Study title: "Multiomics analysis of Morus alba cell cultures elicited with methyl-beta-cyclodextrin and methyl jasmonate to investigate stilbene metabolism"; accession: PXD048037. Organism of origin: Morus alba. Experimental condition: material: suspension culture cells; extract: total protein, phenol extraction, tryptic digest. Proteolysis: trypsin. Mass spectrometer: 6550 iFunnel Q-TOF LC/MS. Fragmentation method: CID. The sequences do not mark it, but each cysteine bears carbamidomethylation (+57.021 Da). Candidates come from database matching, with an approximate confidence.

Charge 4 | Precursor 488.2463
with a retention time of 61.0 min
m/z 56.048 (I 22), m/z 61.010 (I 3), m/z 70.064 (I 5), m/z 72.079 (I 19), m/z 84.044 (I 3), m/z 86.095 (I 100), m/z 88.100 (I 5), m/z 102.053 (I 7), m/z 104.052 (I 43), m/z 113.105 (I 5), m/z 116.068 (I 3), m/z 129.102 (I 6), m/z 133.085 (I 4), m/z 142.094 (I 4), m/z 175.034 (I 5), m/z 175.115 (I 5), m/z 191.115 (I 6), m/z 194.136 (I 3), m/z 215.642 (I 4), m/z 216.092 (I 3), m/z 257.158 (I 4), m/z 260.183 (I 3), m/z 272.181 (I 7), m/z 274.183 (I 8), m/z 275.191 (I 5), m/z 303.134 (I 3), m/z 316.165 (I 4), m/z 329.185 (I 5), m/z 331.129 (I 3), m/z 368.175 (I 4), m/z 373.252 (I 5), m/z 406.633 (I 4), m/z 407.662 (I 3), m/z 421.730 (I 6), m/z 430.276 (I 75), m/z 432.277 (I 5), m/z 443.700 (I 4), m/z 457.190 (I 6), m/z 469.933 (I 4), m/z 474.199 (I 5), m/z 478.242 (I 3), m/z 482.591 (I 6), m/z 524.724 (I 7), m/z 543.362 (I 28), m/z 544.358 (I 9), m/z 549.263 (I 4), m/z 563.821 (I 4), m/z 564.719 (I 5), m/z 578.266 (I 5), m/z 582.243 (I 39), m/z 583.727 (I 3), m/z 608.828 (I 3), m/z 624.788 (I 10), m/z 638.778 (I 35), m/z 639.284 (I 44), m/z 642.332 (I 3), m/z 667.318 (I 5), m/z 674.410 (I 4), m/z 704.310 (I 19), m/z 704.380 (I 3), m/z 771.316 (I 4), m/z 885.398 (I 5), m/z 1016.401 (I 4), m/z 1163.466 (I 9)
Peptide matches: {"FAHRDEEYDLMLGVVR": 0.99}
PTMs: none
Elemental formula: C86H132N24O26S
Theoretical neutral mass: 1948.9465 Da
Matched intensity: 71%
Protein: Gamma carbonic anhydrase 1 (L484_026755, W9SCY1)
Precursor neutral mass: 1948.956 Da
Explained peaks:
y1: 175.12
y2: 274.18
y3: 373.25
y4: 430.28
y4^2+: 215.64
y5: 543.36
y5^2+: 272.18
y6: 674.41
b7: 885.40
b8^2+: 524.72
b9: 1163.47
b9^2+: 582.24
b10^2+: 638.78
b11^2+: 704.31
y2-NH3: 257.16
y6-NH3^2+: 329.19
a2: 191.12
immonium V: 72.08
immonium E-H2O: 84.04
immonium L/I: 86.10
immonium E: 102.05
immonium M: 104.05
b10^2+ 13C: 639.28